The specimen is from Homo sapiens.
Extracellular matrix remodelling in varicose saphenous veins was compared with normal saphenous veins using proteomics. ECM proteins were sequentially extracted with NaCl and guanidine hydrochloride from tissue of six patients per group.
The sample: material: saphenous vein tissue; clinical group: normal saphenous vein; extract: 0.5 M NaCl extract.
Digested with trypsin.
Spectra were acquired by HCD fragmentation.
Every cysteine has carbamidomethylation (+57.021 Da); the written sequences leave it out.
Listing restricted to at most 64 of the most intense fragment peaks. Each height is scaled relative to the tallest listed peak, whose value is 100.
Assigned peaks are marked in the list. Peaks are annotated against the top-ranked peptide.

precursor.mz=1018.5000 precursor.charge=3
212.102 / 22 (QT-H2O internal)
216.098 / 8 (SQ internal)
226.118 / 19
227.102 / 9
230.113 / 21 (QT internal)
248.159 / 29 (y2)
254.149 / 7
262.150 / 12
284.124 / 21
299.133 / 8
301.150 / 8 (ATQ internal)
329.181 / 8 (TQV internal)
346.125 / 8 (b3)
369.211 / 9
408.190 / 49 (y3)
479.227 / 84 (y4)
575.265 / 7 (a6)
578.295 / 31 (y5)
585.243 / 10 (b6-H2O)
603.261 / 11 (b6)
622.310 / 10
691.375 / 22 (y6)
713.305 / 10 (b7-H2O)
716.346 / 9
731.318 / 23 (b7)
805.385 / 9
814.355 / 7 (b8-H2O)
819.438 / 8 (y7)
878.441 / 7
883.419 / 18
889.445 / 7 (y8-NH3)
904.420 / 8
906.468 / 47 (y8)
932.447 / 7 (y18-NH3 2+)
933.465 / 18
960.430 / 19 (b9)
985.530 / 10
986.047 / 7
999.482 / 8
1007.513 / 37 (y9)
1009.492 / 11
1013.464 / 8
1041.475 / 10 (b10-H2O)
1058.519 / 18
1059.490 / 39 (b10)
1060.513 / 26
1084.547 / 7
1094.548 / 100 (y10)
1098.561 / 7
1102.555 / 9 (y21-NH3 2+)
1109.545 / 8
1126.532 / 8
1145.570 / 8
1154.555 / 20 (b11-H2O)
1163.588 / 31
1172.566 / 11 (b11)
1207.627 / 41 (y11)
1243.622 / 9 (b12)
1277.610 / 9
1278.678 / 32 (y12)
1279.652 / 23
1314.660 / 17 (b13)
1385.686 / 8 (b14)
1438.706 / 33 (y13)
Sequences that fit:
  TEDSGLQTQVIAAATQCALSTSQLVACTK with an M+1 precursor [70%]
  TEDSGLQTQVIAAATQ[+0.9840]CALSTSQLVACTK [20%]
Taxon: Homo sapiens